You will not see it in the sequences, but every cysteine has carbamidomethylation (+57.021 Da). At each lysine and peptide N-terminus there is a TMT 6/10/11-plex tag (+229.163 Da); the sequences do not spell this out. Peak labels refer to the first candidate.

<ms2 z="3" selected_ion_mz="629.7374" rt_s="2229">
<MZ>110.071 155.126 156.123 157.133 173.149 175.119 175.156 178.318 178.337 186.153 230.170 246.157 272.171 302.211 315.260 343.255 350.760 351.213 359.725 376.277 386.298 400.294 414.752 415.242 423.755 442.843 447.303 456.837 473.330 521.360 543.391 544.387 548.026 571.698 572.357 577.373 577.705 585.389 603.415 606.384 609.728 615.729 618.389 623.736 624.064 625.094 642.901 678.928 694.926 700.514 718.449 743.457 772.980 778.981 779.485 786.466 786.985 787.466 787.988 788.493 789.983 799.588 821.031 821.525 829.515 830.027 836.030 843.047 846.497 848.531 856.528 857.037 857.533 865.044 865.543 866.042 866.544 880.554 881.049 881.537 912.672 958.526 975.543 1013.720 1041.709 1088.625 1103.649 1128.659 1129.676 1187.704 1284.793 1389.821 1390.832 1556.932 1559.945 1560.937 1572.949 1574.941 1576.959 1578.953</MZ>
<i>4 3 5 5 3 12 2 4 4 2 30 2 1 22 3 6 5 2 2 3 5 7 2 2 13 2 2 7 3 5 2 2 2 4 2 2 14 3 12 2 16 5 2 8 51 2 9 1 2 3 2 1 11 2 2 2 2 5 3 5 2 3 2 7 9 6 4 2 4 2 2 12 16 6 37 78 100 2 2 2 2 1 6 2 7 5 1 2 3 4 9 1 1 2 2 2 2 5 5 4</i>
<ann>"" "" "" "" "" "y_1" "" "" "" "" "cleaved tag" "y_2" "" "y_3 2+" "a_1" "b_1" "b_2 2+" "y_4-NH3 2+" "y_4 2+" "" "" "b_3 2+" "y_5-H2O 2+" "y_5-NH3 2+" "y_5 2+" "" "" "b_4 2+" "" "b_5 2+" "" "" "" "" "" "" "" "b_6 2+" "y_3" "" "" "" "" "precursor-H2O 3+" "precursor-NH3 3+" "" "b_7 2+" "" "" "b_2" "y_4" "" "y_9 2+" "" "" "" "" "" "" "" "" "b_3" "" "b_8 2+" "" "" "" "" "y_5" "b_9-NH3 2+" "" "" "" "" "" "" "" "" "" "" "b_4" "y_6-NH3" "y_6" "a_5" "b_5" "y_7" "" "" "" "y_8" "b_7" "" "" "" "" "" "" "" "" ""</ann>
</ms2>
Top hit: IKVLEQDKAR (confident)
Monoisotopic mass: 1886.1922 Da
Precursor mass error: -1.0 ppm
Matched intensity: 38%
Taxon: Homo sapiens
Order taken from the database: none

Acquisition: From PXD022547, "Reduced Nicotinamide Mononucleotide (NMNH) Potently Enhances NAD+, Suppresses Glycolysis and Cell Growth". Sample: Homo sapiens. Sample conditions: material: cultured cells. enzyme=trypsin. Spectra were recorded on Orbitrap Fusion Lumos using HCD fragmentation.